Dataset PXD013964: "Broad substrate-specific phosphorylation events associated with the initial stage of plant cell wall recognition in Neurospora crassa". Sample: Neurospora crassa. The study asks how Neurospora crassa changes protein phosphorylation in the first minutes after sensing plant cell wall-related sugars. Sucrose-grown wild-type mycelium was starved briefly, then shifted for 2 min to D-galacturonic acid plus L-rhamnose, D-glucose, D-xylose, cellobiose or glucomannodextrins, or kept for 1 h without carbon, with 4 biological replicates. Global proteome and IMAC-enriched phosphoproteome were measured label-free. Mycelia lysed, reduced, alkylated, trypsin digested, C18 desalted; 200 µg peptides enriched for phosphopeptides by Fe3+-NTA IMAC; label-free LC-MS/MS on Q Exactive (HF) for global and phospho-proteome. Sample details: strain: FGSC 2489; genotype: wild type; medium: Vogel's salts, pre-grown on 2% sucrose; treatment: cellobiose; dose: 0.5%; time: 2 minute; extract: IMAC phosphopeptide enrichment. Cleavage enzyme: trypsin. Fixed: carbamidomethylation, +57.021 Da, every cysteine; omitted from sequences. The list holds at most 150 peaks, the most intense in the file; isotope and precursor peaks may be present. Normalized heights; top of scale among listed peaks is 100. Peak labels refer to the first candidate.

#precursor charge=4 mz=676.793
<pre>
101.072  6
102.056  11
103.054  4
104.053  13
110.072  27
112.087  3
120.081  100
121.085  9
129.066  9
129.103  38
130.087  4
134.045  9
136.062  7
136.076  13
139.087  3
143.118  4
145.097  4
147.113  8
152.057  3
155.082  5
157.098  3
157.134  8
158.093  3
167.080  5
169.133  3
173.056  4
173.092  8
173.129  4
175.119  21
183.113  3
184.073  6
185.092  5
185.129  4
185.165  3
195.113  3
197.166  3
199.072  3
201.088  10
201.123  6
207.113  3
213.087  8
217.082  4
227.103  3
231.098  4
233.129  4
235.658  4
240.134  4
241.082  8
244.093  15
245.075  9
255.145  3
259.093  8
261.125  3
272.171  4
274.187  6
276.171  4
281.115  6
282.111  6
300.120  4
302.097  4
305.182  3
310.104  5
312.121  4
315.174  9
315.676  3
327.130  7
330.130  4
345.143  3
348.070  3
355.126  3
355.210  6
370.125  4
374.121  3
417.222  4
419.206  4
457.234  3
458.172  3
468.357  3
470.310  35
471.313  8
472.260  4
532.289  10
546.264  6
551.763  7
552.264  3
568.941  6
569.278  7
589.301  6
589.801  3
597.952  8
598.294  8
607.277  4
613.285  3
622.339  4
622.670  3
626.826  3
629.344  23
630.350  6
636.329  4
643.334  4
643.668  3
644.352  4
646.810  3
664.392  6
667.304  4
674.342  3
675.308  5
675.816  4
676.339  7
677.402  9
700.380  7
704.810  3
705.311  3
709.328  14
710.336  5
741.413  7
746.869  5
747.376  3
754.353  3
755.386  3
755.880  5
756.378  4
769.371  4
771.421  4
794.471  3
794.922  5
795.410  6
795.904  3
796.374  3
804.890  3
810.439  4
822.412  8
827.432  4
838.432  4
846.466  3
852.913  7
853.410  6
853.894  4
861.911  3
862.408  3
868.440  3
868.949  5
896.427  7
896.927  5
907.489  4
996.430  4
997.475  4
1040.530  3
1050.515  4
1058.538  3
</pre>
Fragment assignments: [(175.119, "y_1+"), (274.187, "y_2+"), (470.310, "y_4+"), (235.658, "y_4++"), (664.392, "y_6+"), (129.066, "b_2+"), (244.093, "b_3+"), (158.093, "y_1-NH3+"), (1040.530, "y_10-H3PO4+"), (589.301, "y_11-H3PO4++"), (646.810, "y_12-H3PO4++"), (746.869, "y_14-H3PO4++"), (852.913, "y_16-H3PO4++"), (896.427, "y_17-H3PO4++"), (355.126, "b_4-H2O+"), (101.072, "a_2+"), (282.111, "internal SPD-H2O"), (300.120, "internal SPD"), (302.097, "internal GDE"), (312.121, "internal EEA-H2O"), (330.130, "internal EEA"), (374.121, "internal DEE"), (102.056, "imm(E)"), (110.072, "imm(H)"), (112.087, "imm(R-NH3)"), (136.076, "imm(Y)"), (471.313, "y_4+ M+1"), (589.801, "y_11-H3PO4++ M+1"), (747.376, "y_14-H3PO4++ M+1"), (853.410, "y_16-H3PO4++ M+1"), (896.927, "y_17-H3PO4++ M+1")]
Ranking:
- AGDEEEALSPDSLDHGS[+79.9663]SYGHPVVR (very low, 30%)
- AGDEEEALSPDSLDHGSS[+79.9663]YGHPVVR (very low, 25%)
- AGDEEEALSPDS[+79.9663]LDHGSSYGHPVVR (very low, 20%)
- AGDEEEALS[+79.9663]PDSLDHGSSYGHPVVR (very low, 10%)
The peaks do not settle the modification site.
Observed mass: 2703.143 Da